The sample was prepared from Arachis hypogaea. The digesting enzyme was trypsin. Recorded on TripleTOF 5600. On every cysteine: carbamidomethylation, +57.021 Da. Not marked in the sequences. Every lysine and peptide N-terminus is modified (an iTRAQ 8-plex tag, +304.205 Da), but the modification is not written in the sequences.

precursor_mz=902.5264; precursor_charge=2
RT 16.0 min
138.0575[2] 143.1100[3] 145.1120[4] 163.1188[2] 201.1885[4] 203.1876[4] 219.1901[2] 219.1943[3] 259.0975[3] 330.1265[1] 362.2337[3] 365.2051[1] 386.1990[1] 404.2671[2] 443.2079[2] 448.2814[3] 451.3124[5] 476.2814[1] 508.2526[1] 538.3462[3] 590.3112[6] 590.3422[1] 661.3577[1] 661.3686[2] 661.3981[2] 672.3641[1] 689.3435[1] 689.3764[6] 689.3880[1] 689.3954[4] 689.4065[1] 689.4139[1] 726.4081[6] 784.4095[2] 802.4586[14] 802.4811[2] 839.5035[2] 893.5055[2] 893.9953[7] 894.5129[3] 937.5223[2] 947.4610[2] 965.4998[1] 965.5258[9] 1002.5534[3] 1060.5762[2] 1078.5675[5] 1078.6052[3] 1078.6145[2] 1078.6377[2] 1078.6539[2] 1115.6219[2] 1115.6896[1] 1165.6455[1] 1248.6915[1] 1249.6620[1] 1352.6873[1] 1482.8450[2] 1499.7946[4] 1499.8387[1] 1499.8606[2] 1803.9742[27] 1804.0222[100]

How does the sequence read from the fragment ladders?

The 2+ precursor ion, m/z 902.5264, has neutral mass 1803.038 Da.

Stepping through the y ions from the C-terminus, beginning from water plus a proton (19.018):
y1 451.3124: +432.2946 = K(+304.21)
y2 538.3462: +87.0338 = S
y? 839.5035: +301.1573 = a gap (residues unknown)
y? 1002.5534: +163.0499 = Y
What is left from the last y ion to MH+: 801.49 = a gap (residues unknown)

Reading from the N-terminal end, the b series starts at a proton (1.007):
b1 362.2337: +361.2264 = G with the terminal +304.21
b2 476.2814: +114.0477 = N
b3 590.3112: +114.0298 = N
b4 689.3880: +99.0768 = V
b5 802.4811: +113.0931 = L/I
b6 965.5258: +163.0447 = Y
b7 1078.6145: +113.0887 = L/I
b8 1165.6455: +87.0310 = S
Subtract the last b ion from the whole peptide (MH+, less water): 620.39 = a gap (residues unknown)

Between the cleavages of b 1165.6455 and y 538.3462, by the precursor mass: 101.06 = T

Result: GNNVLYISTSK, 1803.035 Da (calculated). The steps do not tell L from I, so the letters chosen there are not shown by the ladders.

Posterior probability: 99%
Peak labels: 451.31 y1; 538.35 y2; 839.50 y5; 1002.55 y6; 362.23 b1; 476.28 b2; 590.31 b3; 689.39 b4; 802.48 b5; 965.53 b6; 1078.61 b7; 1165.65 b8; 672.36 b4-NH3; 1248.69 b9-H2O; 1249.66 b9-NH3; 448.28 a2; 893.51 precursor-H2O++; 894.00 precursor-NH3++; 1804.02 precursor